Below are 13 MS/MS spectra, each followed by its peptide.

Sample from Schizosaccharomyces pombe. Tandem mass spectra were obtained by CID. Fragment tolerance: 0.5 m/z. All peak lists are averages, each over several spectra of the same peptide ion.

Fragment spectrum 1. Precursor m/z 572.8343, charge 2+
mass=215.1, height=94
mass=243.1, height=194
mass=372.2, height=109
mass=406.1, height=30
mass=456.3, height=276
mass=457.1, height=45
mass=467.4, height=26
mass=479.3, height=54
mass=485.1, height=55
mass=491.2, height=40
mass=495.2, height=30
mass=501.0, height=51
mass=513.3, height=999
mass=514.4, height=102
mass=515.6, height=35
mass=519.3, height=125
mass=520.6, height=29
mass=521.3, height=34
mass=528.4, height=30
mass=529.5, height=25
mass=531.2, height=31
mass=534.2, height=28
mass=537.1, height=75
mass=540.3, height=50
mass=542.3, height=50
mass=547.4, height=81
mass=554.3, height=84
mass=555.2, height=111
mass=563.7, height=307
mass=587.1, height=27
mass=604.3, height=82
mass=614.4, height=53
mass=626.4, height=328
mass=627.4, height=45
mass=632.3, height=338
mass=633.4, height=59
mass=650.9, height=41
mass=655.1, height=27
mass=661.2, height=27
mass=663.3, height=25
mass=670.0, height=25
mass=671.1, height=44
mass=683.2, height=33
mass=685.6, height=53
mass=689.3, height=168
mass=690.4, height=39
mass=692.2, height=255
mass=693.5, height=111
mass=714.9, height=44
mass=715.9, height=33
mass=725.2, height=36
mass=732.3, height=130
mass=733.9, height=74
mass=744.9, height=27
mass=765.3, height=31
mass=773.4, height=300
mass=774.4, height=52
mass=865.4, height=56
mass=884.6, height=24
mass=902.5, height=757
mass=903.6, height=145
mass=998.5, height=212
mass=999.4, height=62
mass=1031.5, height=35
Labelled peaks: 215.1 -> a2 | 243.1 -> b2 | 372.2 -> b3 | 456.3 -> y4 | 457.1 -> y4 isotope | 491.2 -> a4 | 513.3 -> y5 | 514.4 -> y5 isotope | 519.3 -> b4 | 563.7 -> precursor-H2O++ | 604.3 -> a5 | 626.4 -> y6 | 627.4 -> y6 isotope | 632.3 -> b5 | 633.4 -> b5 isotope | 689.3 -> b6 | 690.4 -> b6 isotope | 773.4 -> y7 | 774.4 -> y7 isotope | 902.5 -> y8 | 903.6 -> y8 isotope | 998.5 -> b9 | 999.4 -> b9 isotope | 1031.5 -> y9
Proposed peptides:
1) LEEFLGPLVK (prob. 99%)
Source protein: Delta-aminolevulinic acid dehydratase (hem2, P78974) | Location: 62-71

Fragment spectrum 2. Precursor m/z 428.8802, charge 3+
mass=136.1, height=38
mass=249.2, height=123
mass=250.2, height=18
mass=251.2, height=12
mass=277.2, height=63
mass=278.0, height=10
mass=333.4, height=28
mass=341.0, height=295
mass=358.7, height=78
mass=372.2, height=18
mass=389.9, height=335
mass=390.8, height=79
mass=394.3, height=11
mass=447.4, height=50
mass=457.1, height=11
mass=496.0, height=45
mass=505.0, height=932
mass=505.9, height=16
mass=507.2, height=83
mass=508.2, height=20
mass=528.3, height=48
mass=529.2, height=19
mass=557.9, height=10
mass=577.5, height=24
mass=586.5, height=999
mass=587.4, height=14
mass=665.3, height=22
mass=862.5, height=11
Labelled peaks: 136.1 -> immonium Y | 249.2 -> a2 | 277.2 -> b2 | 333.4 -> y5++ | 389.9 -> y6++ | 447.4 -> y7++ | 505.0 -> y8++ | 507.2 -> b4 | 508.2 -> b4 isotope | 528.3 -> y4 | 529.2 -> y4 isotope | 577.5 -> y9-H2O++ | 586.5 -> y9++ | 665.3 -> y5
Proposed peptides:
1) IYDDLHAFYK (prob. 99%)
Source protein: mRNA export factor elf1 (elf1, O14134) | Location: 418-427

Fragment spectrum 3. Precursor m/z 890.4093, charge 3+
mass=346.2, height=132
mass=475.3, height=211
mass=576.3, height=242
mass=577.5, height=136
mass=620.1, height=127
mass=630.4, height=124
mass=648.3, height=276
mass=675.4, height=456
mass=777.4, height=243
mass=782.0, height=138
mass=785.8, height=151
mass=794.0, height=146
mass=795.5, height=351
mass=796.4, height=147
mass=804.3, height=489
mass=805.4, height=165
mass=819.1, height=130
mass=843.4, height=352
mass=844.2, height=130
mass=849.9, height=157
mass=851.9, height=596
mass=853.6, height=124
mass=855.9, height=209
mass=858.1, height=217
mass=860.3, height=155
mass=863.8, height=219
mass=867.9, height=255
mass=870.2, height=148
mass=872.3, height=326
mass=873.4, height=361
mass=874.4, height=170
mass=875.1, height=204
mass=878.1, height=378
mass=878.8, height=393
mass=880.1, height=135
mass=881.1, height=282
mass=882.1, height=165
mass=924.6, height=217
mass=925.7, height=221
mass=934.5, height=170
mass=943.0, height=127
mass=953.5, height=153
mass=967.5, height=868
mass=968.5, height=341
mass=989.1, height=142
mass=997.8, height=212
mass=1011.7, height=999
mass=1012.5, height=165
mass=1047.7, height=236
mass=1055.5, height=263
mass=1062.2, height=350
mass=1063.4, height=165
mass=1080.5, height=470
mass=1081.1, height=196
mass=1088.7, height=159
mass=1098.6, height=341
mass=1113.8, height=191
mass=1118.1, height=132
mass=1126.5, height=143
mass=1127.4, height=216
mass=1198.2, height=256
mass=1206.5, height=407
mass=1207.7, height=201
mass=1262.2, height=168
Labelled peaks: 346.2 -> y4 | 475.3 -> y5 | 576.3 -> y6 | 648.3 -> b6 | 675.4 -> y7 | 795.5 -> b14++ | 804.3 -> y8 | 805.4 -> y8 isotope | 851.9 -> b15++ | 924.6 -> b16-H2O++ | 967.5 -> y9 | 968.5 -> y9 isotope | 989.1 -> b17-H2O++ | 1011.7 -> y18++ | 1047.7 -> b18++ | 1062.2 -> y19++ | 1080.5 -> y10 | 1126.5 -> y20++ | 1198.2 -> b21++ | 1206.5 -> y21++ | 1262.2 -> b23++
Proposed peptides:
1) SGIC[Carbamidomethyl]ETPEDDDKELLYEVTEAGAK (prob. 99%)
Source protein: Elongator complex protein 6 homolog (elp6, O74385) | Location: 215-238

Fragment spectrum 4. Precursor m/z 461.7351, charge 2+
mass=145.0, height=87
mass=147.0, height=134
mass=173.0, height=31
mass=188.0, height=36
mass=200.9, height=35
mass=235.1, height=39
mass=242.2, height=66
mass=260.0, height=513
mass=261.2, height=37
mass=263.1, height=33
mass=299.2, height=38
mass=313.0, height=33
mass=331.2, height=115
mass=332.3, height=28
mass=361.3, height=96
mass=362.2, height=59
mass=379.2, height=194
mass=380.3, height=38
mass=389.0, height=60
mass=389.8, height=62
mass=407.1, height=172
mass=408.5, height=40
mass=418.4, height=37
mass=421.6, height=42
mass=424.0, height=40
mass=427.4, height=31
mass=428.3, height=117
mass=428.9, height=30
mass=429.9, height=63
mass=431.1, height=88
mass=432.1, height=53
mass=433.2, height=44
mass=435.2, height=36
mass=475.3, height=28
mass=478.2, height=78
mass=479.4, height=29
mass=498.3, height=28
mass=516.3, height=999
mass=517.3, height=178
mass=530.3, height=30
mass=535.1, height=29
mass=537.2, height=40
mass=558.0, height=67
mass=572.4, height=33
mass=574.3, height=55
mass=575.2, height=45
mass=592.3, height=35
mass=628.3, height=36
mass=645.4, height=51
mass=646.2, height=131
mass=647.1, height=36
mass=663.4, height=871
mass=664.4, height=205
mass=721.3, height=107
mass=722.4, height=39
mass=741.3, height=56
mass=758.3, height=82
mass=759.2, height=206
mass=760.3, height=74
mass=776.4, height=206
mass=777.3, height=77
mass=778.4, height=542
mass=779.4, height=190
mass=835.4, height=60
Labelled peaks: 145.0 -> b2 | 147.0 -> y1 | 260.0 -> b3 | 331.2 -> y3 | 407.1 -> b4 | 428.3 -> y4-NH3 | 478.2 -> b5 | 479.4 -> b5 isotope | 498.3 -> y5-H2O | 516.3 -> y5 | 517.3 -> y5 isotope | 574.3 -> b6-H2O | 592.3 -> b6 | 646.2 -> b7-NH3 | 647.1 -> b7-NH3 isotope | 663.4 -> y6 | 664.4 -> y6 isotope | 758.3 -> b8-H2O | 776.4 -> b8 | 777.3 -> b8 isotope | 778.4 -> y7 | 779.4 -> y7 isotope | 835.4 -> y8
Proposed peptides:
1) SGDFANAIK (prob. 99%)
Source protein: Heat shock protein sti1 homolog (sti1, Q9USI5) | Location: 412-420

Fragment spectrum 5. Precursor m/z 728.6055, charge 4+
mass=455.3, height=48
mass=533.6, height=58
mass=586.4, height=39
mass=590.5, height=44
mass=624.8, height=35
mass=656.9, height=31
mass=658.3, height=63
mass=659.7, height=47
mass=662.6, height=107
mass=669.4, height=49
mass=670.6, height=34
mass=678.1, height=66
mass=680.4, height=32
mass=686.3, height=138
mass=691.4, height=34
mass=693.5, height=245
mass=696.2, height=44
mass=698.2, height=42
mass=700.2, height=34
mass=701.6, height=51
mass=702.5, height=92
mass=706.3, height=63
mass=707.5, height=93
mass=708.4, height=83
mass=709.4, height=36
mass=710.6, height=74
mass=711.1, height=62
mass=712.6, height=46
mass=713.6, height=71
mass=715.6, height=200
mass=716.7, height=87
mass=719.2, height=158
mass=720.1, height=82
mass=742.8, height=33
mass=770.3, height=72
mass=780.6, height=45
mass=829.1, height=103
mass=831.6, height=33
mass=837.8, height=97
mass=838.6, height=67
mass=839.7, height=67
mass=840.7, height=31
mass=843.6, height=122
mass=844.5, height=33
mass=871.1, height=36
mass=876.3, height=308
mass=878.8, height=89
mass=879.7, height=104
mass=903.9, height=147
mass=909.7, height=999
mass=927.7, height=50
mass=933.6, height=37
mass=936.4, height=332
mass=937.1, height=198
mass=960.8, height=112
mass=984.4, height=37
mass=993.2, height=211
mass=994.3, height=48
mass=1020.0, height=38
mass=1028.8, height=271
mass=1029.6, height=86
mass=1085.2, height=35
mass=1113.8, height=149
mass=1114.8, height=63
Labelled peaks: 662.6 -> y18+++ | 686.3 -> b7 | 837.8 -> y24+++ | 843.6 -> y15++ | 878.8 -> y16++ | 909.7 -> y26+++ | 936.4 -> y17++ | 993.2 -> y18++ | 1028.8 -> y19++ | 1085.2 -> y20++ | 1113.8 -> y21++
Proposed peptides:
1) NATDGNIGIAIDAM[Oxidation]NSSANPHHFLSVTK (prob. 99%)
Source protein: Putative phospho-2-dehydro-3-deoxyheptonate aldolase (SPAC24H6.10c, Q09755) | Location: 201-228

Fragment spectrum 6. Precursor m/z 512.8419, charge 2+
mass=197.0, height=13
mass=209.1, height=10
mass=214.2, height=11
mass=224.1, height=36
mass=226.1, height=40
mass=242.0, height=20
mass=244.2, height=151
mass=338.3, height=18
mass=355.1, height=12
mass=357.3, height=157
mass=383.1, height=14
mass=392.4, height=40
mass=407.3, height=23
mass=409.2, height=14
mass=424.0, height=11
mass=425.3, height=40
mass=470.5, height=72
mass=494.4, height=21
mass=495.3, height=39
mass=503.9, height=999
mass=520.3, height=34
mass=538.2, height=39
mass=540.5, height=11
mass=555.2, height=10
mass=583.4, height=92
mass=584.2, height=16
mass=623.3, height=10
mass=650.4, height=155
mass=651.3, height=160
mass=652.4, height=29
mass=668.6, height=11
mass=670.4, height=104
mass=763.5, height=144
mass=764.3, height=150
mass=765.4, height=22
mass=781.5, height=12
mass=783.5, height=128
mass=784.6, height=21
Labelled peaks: 224.1 -> b2-H2O | 226.1 -> y2-H2O | 242.0 -> b2 | 244.2 -> y2 | 357.3 -> y3 | 392.4 -> y7++ | 425.3 -> b4-NH3 | 503.9 -> precursor-H2O++ | 538.2 -> b5-NH3 | 583.4 -> y5 | 650.4 -> b6-H2O | 651.3 -> b6-NH3 | 670.4 -> y6 | 763.5 -> b7-H2O | 781.5 -> b7 | 783.5 -> y7 | 784.6 -> y7 isotope
Proposed peptides:
1) QILSLIIPK (prob. 99%)
Source protein: DNA-directed RNA polymerase II subunit rpb1 (rpb1, P36594) | Location: 582-590

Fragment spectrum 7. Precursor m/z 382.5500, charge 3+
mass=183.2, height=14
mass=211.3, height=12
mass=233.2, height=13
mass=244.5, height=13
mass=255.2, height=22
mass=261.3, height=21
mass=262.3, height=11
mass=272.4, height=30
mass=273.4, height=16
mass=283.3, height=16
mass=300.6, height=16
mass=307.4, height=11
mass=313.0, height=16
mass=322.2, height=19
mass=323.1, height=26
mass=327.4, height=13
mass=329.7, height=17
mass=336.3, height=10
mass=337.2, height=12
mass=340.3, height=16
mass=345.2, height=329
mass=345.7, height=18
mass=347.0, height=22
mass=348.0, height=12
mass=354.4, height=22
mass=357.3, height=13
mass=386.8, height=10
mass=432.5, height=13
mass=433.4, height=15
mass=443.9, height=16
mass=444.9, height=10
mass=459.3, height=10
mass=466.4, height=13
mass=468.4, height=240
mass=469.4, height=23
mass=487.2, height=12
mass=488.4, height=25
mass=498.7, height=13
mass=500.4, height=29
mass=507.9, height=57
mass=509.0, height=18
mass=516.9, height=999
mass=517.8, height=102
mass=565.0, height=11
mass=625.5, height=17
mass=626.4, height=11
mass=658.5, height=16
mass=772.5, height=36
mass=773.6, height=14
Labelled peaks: 261.3 -> b4++ | 345.2 -> y8+++ | 468.4 -> y7++ | 488.4 -> y4 | 500.4 -> b8++ | 507.9 -> y8-H2O++ | 516.9 -> y8++ | 772.5 -> y6 | 773.6 -> y6 isotope
Proposed peptides:
1) LPYFHILDK (prob. 99%)
Source protein: Cytochrome b translation regulator cbp7 (cbp7, O74361) | Location: 242-250

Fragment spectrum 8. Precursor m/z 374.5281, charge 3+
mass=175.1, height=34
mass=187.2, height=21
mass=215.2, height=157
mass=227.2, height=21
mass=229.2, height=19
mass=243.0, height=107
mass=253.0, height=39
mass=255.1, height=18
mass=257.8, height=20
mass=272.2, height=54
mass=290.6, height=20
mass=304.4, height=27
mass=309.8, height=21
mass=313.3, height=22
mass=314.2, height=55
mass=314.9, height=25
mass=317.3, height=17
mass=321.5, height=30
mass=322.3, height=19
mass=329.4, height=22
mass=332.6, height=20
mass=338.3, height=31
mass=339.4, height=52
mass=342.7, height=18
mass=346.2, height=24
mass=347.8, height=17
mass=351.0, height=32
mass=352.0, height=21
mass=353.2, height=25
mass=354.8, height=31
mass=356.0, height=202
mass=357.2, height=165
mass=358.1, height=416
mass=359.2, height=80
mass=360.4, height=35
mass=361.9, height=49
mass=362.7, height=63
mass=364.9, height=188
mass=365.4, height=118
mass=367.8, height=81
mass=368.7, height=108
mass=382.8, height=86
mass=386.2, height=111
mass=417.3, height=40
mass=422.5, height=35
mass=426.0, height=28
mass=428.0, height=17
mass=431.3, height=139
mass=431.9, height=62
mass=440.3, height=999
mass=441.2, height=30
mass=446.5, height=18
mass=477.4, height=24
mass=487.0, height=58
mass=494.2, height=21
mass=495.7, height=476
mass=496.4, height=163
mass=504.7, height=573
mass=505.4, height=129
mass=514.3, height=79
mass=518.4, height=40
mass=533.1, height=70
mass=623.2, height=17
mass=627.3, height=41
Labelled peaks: 175.1 -> y1 | 215.2 -> a2 | 243.0 -> b2 | 272.2 -> y2 | 314.2 -> y5++ | 358.1 -> b3 | 359.2 -> b3 isotope | 382.8 -> y6++ | 386.2 -> y3 | 431.3 -> y7-H2O++ | 440.3 -> y7++ | 495.7 -> y8-H2O++ | 504.7 -> y8++ | 514.3 -> y4 | 627.3 -> y5
Proposed peptides:
1) LEDHLQNPR (prob. 99%)
Source protein: ATP-dependent RNA helicase mss116, mitochondrial (mss116, O13622) | Location: 174-182

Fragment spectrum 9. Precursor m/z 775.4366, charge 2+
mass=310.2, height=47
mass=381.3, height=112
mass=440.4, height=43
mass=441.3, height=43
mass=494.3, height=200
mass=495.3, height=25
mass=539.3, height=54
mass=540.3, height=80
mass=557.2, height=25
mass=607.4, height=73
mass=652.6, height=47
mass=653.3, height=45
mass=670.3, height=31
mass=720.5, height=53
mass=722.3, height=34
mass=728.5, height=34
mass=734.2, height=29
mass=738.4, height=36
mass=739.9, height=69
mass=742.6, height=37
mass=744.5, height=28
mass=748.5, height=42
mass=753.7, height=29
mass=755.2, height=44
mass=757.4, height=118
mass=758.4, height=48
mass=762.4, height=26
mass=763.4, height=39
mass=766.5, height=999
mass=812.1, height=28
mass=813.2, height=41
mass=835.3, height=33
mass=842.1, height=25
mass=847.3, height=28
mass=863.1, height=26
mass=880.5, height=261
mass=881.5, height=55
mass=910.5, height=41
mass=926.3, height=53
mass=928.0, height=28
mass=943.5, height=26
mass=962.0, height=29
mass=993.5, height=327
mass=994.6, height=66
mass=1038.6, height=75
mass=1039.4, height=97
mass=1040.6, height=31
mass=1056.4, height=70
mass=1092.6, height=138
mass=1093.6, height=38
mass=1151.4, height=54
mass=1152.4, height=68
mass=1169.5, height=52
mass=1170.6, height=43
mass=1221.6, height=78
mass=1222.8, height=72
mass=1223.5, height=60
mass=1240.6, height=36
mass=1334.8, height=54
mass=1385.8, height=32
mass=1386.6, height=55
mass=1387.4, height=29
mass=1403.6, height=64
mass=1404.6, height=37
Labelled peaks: 310.2 -> y2 | 381.3 -> y3 | 494.3 -> y4 | 495.3 -> y4 isotope | 539.3 -> b5-H2O | 540.3 -> b5-NH3 | 557.2 -> b5 | 607.4 -> y5 | 653.3 -> b6-NH3 | 670.3 -> b6 | 720.5 -> y6 | 766.5 -> precursor-H2O++ | 880.5 -> y7 | 881.5 -> y7 isotope | 943.5 -> b8 | 993.5 -> y8 | 994.6 -> y8 isotope | 1038.6 -> b9-H2O | 1039.4 -> b9-NH3 | 1040.6 -> b9-NH3 isotope | 1092.6 -> y9 | 1093.6 -> y9 isotope | 1221.6 -> y10 | 1240.6 -> b11 | 1334.8 -> y11 | 1385.8 -> b12-H2O
Proposed peptides:
1) QSLEVIC[Carbamidomethyl]LLLAYK (prob. 99%)
Source protein: Serine/threonine-protein phosphatase PP1-1 (dis2, P13681) | Location: 98-110

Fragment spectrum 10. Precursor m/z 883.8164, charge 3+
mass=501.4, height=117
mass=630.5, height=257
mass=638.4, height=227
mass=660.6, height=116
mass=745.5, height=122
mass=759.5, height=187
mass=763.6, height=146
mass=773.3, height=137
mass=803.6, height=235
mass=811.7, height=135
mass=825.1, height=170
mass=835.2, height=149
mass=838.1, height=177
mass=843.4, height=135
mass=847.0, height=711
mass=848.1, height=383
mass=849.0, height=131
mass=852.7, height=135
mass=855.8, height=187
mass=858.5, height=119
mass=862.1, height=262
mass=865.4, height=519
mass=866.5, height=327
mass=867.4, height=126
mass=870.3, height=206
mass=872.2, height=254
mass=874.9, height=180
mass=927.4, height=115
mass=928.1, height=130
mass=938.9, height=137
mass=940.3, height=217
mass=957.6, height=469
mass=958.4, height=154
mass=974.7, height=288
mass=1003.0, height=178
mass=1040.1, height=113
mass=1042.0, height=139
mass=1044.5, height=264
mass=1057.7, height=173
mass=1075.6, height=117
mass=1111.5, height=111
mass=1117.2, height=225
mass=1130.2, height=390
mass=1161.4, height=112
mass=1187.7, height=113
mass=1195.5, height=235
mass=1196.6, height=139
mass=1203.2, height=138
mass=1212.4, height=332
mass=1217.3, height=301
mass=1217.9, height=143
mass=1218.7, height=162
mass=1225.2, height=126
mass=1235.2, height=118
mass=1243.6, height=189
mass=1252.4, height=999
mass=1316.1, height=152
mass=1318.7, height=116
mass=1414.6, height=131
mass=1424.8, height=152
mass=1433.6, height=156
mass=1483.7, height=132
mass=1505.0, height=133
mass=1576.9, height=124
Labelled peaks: 501.4 -> y4 | 630.5 -> y5 | 745.5 -> b15++ or a7 | 759.5 -> y6 | 773.3 -> b7 | 803.6 -> y15++ | 847.0 -> y16++ | 858.5 -> y7 | 938.9 -> y18++ | 957.6 -> b9 | 958.4 -> b9 isotope | 974.7 -> y19++ | 1044.5 -> b10 | 1130.2 -> b22-H2O++ | 1195.5 -> b23++ | 1212.4 -> y23++ | 1252.4 -> b24++ | 1576.9 -> b16
Proposed peptides:
1) IIQYLAAIASSTTVGSSQVEEQIIK (prob. 90%)
Source protein: Myosin type-2 heavy chain 1 (myo2, Q9USI6) | Location: 183-207

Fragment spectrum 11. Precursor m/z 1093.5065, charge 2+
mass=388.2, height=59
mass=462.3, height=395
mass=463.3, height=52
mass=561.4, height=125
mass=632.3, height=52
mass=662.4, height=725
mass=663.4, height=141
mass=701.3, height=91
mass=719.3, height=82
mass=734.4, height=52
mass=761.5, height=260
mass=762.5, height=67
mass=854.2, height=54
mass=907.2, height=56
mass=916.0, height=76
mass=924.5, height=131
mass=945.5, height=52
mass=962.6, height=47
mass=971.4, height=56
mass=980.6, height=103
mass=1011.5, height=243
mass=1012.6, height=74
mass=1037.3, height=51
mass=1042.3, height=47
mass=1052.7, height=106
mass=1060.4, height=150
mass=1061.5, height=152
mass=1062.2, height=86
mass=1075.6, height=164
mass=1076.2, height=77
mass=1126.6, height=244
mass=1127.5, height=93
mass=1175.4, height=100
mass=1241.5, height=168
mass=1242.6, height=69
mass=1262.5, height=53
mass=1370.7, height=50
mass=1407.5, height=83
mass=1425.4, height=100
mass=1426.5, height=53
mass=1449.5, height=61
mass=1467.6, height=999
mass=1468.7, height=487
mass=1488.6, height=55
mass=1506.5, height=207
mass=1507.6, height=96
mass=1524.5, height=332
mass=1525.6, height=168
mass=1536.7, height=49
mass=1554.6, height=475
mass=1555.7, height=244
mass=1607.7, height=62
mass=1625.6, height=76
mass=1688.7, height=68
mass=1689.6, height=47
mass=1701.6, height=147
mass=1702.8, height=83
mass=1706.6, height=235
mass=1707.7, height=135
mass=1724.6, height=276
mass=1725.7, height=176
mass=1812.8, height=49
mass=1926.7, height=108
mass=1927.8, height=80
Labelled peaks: 462.3 -> y4 | 463.3 -> y4 isotope | 561.4 -> y5 | 632.3 -> b5 | 662.4 -> y6 | 663.4 -> y6 isotope | 701.3 -> b6-H2O | 719.3 -> b6 | 734.4 -> y13++ | 761.5 -> y7 | 762.5 -> y7 isotope | 916.0 -> y16++ | 924.5 -> y8 | 945.5 -> b8 | 971.4 -> y17-H2O++ | 980.6 -> y17++ | 1011.5 -> y9 | 1012.6 -> y9 isotope | 1042.3 -> b9-H2O | 1060.4 -> b9 | 1126.6 -> y10 | 1127.5 -> y10 isotope | 1175.4 -> b10 | 1241.5 -> y11 | 1242.6 -> y11 isotope | 1262.5 -> b11 | 1370.7 -> y12 | 1407.5 -> b12-H2O | 1425.4 -> b12 | 1426.5 -> b12 isotope | 1449.5 -> y13-H2O | 1467.6 -> y13 | 1468.7 -> y13 isotope | 1506.5 -> b13-H2O | 1507.6 -> b13-H2O isotope | 1524.5 -> b13 | 1525.6 -> b13 isotope | 1536.7 -> y14-H2O | 1554.6 -> y14 | 1555.7 -> y14 isotope | 1607.7 -> b14-H2O | 1625.6 -> b14 | 1701.6 -> y15 | 1706.6 -> b15-H2O | 1707.7 -> b15-H2O isotope | 1724.6 -> b15 | 1725.7 -> b15 isotope | 1812.8 -> y16-H2O | 1926.7 -> b17 | 1927.8 -> b17 isotope
Proposed peptides:
1) ILEEM[Oxidation]SPEDDSYVTVSDLK (prob. 99%)
Source protein: Probable ADP-ribosylation factor-binding protein C25H2.16c (SPBC25H2.16c, P87157) | Location: 272-290

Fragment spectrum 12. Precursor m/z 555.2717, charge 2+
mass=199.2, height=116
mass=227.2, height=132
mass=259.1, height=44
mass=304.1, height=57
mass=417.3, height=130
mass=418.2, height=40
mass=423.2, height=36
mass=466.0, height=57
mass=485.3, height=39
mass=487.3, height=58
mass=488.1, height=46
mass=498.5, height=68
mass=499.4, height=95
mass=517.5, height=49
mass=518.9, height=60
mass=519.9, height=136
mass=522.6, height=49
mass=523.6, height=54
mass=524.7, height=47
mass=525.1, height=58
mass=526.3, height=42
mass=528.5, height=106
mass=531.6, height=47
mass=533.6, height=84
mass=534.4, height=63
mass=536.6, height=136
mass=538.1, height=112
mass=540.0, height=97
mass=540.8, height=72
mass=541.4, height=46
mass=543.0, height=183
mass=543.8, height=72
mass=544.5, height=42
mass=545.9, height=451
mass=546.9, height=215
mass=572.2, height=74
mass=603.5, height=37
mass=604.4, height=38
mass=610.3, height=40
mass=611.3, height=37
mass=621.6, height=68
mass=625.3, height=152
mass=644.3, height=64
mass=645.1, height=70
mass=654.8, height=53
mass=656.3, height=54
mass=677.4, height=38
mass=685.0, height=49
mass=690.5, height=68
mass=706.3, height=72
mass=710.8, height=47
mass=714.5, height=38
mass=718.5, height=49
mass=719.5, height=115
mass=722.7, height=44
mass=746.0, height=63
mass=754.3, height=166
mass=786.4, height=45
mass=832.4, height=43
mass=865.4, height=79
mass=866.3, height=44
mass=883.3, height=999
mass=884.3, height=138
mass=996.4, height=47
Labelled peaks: 199.2 -> a2 | 227.2 -> b2 | 259.1 -> y2-NH3 | 423.2 -> y3 | 485.3 -> b4 | 538.1 -> y4 | 545.9 -> precursor-H2O++ | 572.2 -> b5 | 625.3 -> y5 | 754.3 -> y6 | 865.4 -> y7-H2O | 883.3 -> y7 | 884.3 -> y7 isotope | 996.4 -> y8
Proposed peptides:
1) LLEESDFEK (prob. 99%)
Source protein: UPF0656 protein C926.02 (SPAC926.02, Q9UUG6) | Location: 215-223

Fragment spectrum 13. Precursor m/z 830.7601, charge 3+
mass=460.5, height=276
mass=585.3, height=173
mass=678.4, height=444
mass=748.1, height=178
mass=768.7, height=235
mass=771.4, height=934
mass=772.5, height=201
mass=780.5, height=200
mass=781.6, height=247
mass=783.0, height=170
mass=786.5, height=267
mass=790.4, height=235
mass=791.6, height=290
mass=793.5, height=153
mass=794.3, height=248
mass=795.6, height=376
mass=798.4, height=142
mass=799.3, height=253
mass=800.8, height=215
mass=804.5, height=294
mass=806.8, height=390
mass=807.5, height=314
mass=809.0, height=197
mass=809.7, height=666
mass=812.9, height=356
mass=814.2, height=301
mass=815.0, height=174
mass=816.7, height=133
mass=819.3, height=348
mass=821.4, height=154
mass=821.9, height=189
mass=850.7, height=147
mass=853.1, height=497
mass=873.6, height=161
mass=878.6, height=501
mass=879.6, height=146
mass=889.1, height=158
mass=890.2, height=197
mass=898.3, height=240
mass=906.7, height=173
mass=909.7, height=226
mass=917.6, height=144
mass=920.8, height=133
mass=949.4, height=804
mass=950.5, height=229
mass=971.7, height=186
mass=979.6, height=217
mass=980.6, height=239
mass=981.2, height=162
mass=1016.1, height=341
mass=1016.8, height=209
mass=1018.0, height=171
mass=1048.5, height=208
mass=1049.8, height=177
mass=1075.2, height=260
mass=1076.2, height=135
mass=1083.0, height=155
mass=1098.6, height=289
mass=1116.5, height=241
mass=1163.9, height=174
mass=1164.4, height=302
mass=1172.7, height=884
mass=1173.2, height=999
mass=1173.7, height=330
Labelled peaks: 460.5 -> y4 | 585.3 -> b5 | 678.4 -> y6 | 748.1 -> y15++ | 771.4 -> b15++ | 786.5 -> b7 | 791.6 -> y7 | 804.5 -> y16++ | 806.8 -> b16++ | 850.7 -> b17++ | 853.1 -> y17++ | 878.6 -> y8 | 879.6 -> y8 isotope | 949.4 -> y9 | 950.5 -> y9 isotope | 971.7 -> b19-H2O++ | 980.6 -> b19++ | 1016.1 -> b20++ | 1075.2 -> y21++ | 1172.7 -> b23++
Proposed peptides:
1) NQVNESNPLGM[Oxidation]GGQVASIFASLIK (prob. 99%)
Source protein: Probable ubiquitin carboxyl-terminal hydrolase 12 (ubp12, O60079) | Location: 346-369